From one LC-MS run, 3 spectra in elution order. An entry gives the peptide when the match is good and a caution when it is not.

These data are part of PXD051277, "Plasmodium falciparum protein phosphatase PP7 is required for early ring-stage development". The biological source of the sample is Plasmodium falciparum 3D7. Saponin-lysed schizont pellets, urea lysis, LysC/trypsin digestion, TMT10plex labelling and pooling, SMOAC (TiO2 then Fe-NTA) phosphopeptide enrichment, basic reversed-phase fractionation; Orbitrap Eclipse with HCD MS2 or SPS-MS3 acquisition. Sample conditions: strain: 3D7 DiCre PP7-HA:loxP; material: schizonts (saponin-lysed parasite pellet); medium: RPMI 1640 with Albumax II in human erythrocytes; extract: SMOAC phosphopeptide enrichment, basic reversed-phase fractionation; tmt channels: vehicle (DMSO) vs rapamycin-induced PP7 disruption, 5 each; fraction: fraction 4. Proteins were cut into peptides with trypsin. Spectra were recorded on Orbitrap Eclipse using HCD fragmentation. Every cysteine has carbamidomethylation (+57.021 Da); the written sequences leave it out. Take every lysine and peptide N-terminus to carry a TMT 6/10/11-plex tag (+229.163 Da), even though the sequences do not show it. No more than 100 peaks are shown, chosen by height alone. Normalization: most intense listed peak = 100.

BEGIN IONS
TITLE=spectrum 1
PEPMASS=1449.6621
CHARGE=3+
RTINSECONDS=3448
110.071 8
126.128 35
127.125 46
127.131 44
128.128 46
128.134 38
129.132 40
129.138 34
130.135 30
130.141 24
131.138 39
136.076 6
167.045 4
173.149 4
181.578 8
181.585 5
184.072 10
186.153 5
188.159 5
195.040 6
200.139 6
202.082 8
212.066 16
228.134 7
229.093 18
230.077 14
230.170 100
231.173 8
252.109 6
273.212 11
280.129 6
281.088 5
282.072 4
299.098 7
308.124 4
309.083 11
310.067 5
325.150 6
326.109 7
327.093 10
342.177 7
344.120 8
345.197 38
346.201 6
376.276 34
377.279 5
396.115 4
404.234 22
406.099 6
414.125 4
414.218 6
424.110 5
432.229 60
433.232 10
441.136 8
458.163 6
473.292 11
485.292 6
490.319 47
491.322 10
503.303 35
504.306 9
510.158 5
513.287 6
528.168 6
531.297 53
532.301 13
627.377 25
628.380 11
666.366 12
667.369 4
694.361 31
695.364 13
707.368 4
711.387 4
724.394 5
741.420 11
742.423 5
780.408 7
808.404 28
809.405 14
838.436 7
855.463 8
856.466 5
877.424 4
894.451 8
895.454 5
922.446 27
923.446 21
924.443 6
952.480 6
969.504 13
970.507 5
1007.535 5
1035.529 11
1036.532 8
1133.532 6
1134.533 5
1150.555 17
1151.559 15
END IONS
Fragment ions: y1 +K = 376.276; y2 +N = 490.319; y3 +H = 627.377; y4 +N = 741.420; y5 +N = 855.463; y6 +N = 969.504; b1 +D = 345.197; b2 +S = 432.229; b3 +V = 531.297; b4 +Y = 694.361; b5 +N = 808.404; b6 +N = 922.446; b7 +L = 1035.529; b8 +D = 1150.555; y2-NH3 = 473.292; y4-NH3 = 724.394; y5-NH3 = 838.436; y6-NH3 = 952.480; b2-H2O = 414.218; b3-H2O = 513.287; b8-NH3 = 1133.532; a2 = 404.234; a3 = 503.303; a4 = 666.366; a5 = 780.408; a6 = 894.451; a7 = 1007.535; int. SN-H2O = 184.072; int. NL-CO = 200.139; int. SN = 202.082; int. NL = 228.134; int. NN = 229.093; int. ND = 230.077; int. NH = 252.109; int. NNL = 342.177; int. NDN = 344.120; int. NDNN = 458.163; immonium H = 110.071; immonium Y = 136.076; whole tag = 230.170; reporter ion = 126.128; reporter ion = 127.125; reporter ion = 127.131; reporter ion = 128.128; reporter ion = 128.134; reporter ion = 129.132; reporter ion = 129.138; reporter ion = 130.135; reporter ion = 130.141; reporter ion = 131.138; whole tag isotope = 231.173; b1 isotope = 346.201; y1 isotope = 377.279; b2 isotope = 433.232; y2 isotope = 491.322; a3 isotope = 504.306; b3 isotope = 532.301; y3 isotope = 628.380; a4 isotope = 667.369; b4 isotope = 695.364; y4 isotope = 742.423; b5 isotope = 809.405; y5 isotope = 856.466; a6 isotope = 895.454; b6 isotope = 923.446; b6 2nd isotope = 924.443; y6 isotope = 970.507; b7 isotope = 1036.532; b8-NH3 isotope = 1134.533; b8 isotope = 1151.559
Top hit: DSVYNNLDSNDNNINSNDNNINNNDNNLNNNHNK as its M+1 isotope 70% or another sequence or form 30%
Precursor neutral mass: 4345.964 Da (M+1 peak)

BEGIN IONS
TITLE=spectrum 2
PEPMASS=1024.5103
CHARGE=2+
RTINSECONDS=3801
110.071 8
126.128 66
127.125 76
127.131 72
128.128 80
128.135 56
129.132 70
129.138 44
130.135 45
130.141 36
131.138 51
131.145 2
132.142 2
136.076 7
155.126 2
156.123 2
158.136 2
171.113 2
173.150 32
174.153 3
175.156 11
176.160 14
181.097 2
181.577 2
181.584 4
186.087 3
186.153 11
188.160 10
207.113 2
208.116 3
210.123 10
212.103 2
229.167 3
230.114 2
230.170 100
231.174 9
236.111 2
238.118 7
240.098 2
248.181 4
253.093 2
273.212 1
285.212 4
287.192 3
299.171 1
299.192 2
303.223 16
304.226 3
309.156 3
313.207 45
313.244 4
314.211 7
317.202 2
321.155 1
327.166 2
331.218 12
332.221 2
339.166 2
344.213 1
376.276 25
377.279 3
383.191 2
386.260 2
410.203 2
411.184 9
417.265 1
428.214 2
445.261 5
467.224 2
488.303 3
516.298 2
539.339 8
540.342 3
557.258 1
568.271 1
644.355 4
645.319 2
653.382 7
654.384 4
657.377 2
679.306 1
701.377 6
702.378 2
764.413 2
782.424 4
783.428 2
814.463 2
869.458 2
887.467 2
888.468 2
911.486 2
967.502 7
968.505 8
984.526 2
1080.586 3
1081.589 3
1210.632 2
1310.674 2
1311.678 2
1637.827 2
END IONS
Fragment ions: y1 +K = 376.276; y2 +Y = 539.339; y3 +N = 653.382; y4 +E = 782.424; y6 +GQ = 967.502; y7 +I = 1080.586; b1 +T = 331.218; b4 +PTQ = 657.377; y4-H2O = 764.413; b6-H3PO4 = 869.458; a1 = 303.223; immonium Y = 136.076; whole tag = 230.170; reporter ion = 126.128; reporter ion = 127.125; reporter ion = 127.131; reporter ion = 128.128; reporter ion = 128.135; reporter ion = 129.132; reporter ion = 129.138; reporter ion = 130.135; reporter ion = 130.141; reporter ion = 131.138; reporter ion = 131.145; reporter ion isotope = 132.142; whole tag isotope = 231.174; a1 isotope = 304.226; b1 isotope = 332.221; y1 isotope = 377.279; y2 isotope = 540.342; y3 isotope = 654.384; y4 isotope = 783.428; y6 isotope = 968.505; y7 isotope = 1081.589
Top hit: TPTQT(+79.97)EIGQENYK as its M+1 isotope 85% or T(+79.97)PTQTEIGQENYK as its M+1 isotope 10%
Backbone bonds with an ion: 8 of 12
Organism: Plasmodium falciparum
Precursor neutral mass: 2047.006 Da (M+1 peak)

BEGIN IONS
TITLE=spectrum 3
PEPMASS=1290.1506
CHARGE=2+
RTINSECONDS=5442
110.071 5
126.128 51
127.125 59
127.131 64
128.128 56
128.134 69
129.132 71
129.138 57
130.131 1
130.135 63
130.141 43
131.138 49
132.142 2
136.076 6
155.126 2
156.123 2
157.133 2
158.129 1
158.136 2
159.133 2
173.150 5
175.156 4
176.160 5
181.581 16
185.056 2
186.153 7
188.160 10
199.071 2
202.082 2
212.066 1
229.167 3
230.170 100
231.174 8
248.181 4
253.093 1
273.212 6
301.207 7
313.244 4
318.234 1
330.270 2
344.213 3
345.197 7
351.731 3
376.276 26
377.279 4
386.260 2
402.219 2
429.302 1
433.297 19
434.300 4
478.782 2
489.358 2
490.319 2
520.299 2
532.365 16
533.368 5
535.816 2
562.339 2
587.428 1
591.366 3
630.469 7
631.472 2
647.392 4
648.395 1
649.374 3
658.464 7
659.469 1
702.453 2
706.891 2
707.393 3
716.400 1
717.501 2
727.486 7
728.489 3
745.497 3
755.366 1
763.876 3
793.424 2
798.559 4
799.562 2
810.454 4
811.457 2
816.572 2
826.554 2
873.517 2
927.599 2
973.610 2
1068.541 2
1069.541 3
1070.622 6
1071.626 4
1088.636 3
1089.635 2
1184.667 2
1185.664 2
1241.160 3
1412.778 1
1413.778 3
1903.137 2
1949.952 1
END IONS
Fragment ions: y1 +K = 376.276; y2 +G = 433.297; y3 +V = 532.365; y4 +D = 647.392; y5 +Y = 810.454; y7 +EE = 1068.541; b1 +A = 301.207; b2 +K = 658.464; y5-NH3 = 793.424; b3-H3PO4 = 727.486; b4-H3PO4 = 826.554; b6-H3PO4 = 1070.622; b7-H3PO4 = 1184.667; b8-H3PO4 2+ = 649.374; b9-H3PO4 = 1412.778; b9-H3PO4 2+ = 706.891; a1 = 273.212; a2 = 630.469; immonium Y = 136.076; whole tag = 230.170; reporter ion = 126.128; reporter ion = 127.125; reporter ion = 127.131; reporter ion = 128.128; reporter ion = 128.134; reporter ion = 129.132; reporter ion = 129.138; reporter ion = 130.131; reporter ion = 130.135; reporter ion = 130.141; reporter ion = 131.138; reporter ion isotope = 132.142; whole tag isotope = 231.174; y1 isotope = 377.279; y2 isotope = 434.300; y3 isotope = 533.368; a2 isotope = 631.472; y4 isotope = 648.395; b2 isotope = 659.469; b9-H3PO4 2+ isotope = 707.393; b3-H3PO4 isotope = 728.489; y5 isotope = 811.457; y7 isotope = 1069.541; b6-H3PO4 isotope = 1071.626; b7-H3PO4 isotope = 1185.664; b9-H3PO4 isotope = 1413.778
Top hit: AKS(+79.97)VEDNLDEEYDVGK as its M+1 isotope 98%
Backbone bonds with an ion: 8 of 15
Organism: Plasmodium falciparum
Precursor neutral mass: 2578.287 Da (M+1 peak)